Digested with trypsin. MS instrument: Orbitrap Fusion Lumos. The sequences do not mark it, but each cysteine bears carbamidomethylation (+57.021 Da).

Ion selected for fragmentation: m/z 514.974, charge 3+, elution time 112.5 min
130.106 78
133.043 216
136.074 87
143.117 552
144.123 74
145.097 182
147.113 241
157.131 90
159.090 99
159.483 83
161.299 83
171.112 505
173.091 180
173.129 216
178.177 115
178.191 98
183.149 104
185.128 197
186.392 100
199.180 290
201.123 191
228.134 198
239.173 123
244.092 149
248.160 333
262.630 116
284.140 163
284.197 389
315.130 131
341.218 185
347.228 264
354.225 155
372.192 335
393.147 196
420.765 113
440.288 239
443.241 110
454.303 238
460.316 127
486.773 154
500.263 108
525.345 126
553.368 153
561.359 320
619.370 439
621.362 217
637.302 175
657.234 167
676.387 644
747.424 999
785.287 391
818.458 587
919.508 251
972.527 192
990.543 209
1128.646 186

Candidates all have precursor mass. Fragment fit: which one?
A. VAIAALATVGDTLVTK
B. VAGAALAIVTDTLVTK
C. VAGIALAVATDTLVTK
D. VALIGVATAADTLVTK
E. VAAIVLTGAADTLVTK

The answer is D. b and y ions matched in the spectrum: 8 for A, 8 for B, 10 for C, 14 for D and 10 for E.

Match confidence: 99%
Assigned peaks:
a2: 143.117
int. AT-CO: 145.097
y1: 147.113
b2: 171.112
int. AT: 173.091
int. VT-CO: 173.129
int. AL: 185.128
int. VT: 201.123
int. GVA: 228.134
y2: 248.160
b3: 284.197
int. IGVA: 341.218
y3: 347.228
b5: 454.303
y4: 460.316
y10-H2O^2: 486.773
b6: 553.368
y5: 561.359
y13-H2O^2: 621.362
y6: 676.387
y7: 747.424
y8: 818.458
y9: 919.508
y10-H2O: 972.527
y10: 990.543